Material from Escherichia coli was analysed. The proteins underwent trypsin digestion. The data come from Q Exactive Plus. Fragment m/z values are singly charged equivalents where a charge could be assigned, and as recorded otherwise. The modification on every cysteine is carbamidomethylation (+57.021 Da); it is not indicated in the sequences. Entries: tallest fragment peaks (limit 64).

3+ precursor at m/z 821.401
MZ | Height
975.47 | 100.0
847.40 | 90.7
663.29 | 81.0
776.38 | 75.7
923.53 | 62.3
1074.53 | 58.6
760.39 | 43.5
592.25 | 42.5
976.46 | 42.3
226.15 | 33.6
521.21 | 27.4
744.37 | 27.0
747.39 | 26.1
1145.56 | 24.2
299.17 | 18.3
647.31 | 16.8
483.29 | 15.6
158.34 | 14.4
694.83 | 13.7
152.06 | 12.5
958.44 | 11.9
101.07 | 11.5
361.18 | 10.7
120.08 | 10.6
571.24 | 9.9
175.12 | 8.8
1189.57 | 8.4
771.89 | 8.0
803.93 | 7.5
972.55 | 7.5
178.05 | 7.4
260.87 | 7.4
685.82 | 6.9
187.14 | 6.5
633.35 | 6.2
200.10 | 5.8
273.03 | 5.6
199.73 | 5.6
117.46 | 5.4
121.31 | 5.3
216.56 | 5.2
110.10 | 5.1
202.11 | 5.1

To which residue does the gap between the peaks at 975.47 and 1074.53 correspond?
Difference 99.06, in line with valine (V) (residue mass 99.07).

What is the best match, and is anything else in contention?
- GSPKLPSCGFSAQAVQALAACGER	99%

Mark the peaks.
175.12 y1
361.18 y3
521.21 y4
592.25 y5
663.29 y6
776.38 y7
847.40 y8
975.47 y9
1074.53 y10
1145.56 y11
483.29 b5
1189.57 b12
694.83 b14^2
744.37 b15^2
958.44 y9-17
685.82 b14-18^2
200.10 int AQ
226.15 int PK
299.17 int QAV
101.07 Imm-Q
120.08 Imm-F

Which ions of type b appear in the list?
b5, b12, b14 and b15.

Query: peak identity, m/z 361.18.
The signal at m/z 361.18 corresponds to y3, namely the last 3 residues (GER), charge 1+.

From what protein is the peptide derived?
Glutaredoxin 4 (grxD, P0AC71), residues 23 to 46.